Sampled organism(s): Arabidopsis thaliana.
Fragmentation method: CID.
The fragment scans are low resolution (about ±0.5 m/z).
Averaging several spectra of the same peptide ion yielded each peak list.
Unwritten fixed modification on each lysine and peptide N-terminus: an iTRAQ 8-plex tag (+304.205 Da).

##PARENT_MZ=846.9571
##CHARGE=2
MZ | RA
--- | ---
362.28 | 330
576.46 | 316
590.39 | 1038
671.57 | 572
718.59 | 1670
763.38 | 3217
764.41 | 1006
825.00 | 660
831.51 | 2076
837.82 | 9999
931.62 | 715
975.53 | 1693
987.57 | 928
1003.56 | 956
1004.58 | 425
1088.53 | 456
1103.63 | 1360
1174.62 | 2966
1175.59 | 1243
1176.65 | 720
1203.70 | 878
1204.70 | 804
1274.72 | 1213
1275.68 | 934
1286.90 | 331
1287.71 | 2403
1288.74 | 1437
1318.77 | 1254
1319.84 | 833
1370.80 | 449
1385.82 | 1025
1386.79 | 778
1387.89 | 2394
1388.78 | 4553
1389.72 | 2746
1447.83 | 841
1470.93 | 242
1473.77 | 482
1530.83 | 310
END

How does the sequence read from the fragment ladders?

The precursor, m/z 846.9571 with charge state 2+, has neutral mass 1691.900 Da.

For the y series, read from the C-terminus and start from water plus a proton (19.018):
y 763.38: +744.36 = an unread stretch
y 975.53: +212.15 = maybe D + P, or L/I + V; order not shown
y 1103.63: +128.10 = Q
y 1174.62: +70.99 = A
y 1287.71: +113.09 = L/I
Delta mass, final y ion to intact peptide (MH+): 405.20 = T with the terminal +304.21

The b series goes from the N-terminus, and its starting value is a proton (1.007):
b 590.39: +589.38 = maybe E + R, or V + W, after taking off the terminal +304.21; order not shown
b 718.59: +128.20 = Q
b 831.51: +112.92 = L/I
b 987.57: +156.06 = maybe R, or G + V; order not shown
b 1203.70: +216.13 = maybe C + L/I, or D + T, or E + S; order not shown
b 1318.77: +115.07 = D
b 1447.83: +129.06 = E
Between the last b ion and the whole peptide (MH+ - H2O): 227.07 = maybe A + R, or L/I + N, or Q + V; order not shown

b 831.51 plus y 763.38 differs from the neutral mass plus two protons by 99.02 = V
b 987.57 plus y 763.38 differs from the neutral mass plus two protons by 57.04 = G

So far the sequence reads TLAQLVG(216.13 Da)DE(227.07 Da), with masses in place of the unread parts. Each L may be isoleucine.

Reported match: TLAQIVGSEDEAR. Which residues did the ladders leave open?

216.13 Da is SE, whose residues add up to 216.075.
227.07 Da is AR, whose residues add up to 227.138.
The peptide's calculated mass is 1691.900 Da.

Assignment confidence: high, 99%
Assignments:
m/z 763.38: y7
m/z 975.53: y9
m/z 1103.63: y10
m/z 1174.62: y11
m/z 1287.71: y12
m/z 590.39: b3
m/z 718.59: b4
m/z 831.51: b5
m/z 987.57: b7
m/z 1203.70: b9
m/z 1318.77: b10
m/z 1447.83: b11
m/z 837.82: precursor-H2O++
m/z 764.41: y7 iso1
m/z 1175.59: y11 iso1
m/z 1204.70: b9 iso1
m/z 1288.74: y12 iso1
m/z 1319.84: b10 iso1